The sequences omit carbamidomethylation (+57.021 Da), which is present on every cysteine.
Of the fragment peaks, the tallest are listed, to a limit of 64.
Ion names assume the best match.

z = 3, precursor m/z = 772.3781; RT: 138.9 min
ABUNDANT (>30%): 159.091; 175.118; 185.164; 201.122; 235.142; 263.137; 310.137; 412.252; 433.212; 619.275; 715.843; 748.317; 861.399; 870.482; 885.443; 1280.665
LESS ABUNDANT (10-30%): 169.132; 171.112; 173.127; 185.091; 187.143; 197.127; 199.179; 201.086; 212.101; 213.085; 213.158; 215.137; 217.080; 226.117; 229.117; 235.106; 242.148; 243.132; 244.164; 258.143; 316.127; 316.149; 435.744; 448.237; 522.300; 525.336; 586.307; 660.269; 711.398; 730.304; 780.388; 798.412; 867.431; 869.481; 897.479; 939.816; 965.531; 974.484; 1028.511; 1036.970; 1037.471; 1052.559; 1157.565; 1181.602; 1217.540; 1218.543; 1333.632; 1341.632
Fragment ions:
y1: 175.118
y6²⁺: 310.137
y4: 433.212
b5: 522.300
y6: 619.275
y13²⁺: 715.843
y7-H2O: 730.304
y7: 748.317
b7: 798.412
y8: 861.399
b8-H2O: 867.431
b8: 885.443
y9: 974.484
y12: 1333.632
b12: 1341.632
Peptide: AHSLLFESPPDFLIEGEGNSR
Match confidence: 99%
Modifications: none; Formula: C103H155N27O34; Error: -4.5 ppm; Share of listed intensity explained: 34%; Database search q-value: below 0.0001; Source protein: Phosphatase and actin regulator 4 (LOC115578915, A0A671UT62); Position in protein: 819-839; Precursor neutral mass: 2314.112 Da; Stretches of unproven order: A1-L5, F6-E7, P10-F12, G16-E17, G18-S20

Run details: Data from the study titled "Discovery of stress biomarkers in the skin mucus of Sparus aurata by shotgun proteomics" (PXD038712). Species of origin: Sparus aurata. The sample: material: skin mucus; treatment: hypoxia. Protein cleavage by trypsin. Instrument: Q Exactive.